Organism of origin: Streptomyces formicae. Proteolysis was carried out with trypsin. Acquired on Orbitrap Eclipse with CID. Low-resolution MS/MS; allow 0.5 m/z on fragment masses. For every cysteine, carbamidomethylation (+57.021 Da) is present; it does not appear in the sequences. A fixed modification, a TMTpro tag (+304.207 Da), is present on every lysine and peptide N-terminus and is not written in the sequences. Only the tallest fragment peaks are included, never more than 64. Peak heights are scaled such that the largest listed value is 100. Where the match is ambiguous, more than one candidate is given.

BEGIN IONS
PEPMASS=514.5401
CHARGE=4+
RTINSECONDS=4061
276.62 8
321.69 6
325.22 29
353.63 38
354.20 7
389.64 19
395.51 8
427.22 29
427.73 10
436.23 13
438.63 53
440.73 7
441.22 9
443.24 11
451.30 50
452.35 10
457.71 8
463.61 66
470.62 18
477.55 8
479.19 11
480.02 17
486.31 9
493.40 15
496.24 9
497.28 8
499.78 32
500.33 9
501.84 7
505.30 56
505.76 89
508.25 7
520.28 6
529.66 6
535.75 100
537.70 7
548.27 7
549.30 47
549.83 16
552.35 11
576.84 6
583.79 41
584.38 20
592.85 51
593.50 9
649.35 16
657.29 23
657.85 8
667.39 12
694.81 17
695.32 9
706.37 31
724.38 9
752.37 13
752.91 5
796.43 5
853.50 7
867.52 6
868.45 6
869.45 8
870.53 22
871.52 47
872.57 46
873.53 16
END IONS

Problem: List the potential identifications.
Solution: HAEGSVLVSFGDTK [99%]

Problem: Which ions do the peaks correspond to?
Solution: 592.85 (b9²⁺), 451.30 (y1), 549.30 (b8²⁺), 871.52 (y5), 499.78 (b7²⁺), 694.81 (b11²⁺), 480.02 (y6²⁺), 649.35 (y3-H2O), 436.23 (y5²⁺), 752.37 (b12²⁺), 667.39 (y3), 443.24 (b6²⁺), 552.35 (y2), 452.35 (y1 iso1), 724.38 (y4), 853.50 (y5-H2O), 576.84 (y8-H2O²⁺), 321.69 (b3²⁺), 867.52 (b6-H2O)

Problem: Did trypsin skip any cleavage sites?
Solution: Missed cleavages: none.

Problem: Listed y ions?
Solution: y1, y2, y3, y4, y5 and y6.

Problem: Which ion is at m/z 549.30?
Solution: The ion b8²⁺ accounts for m/z 549.30: the first 8 residues (HAEGSVLV), charge 2+.

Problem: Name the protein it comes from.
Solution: Ribonuclease PH (rph, A0A291Q8N0), residues 27 to 40.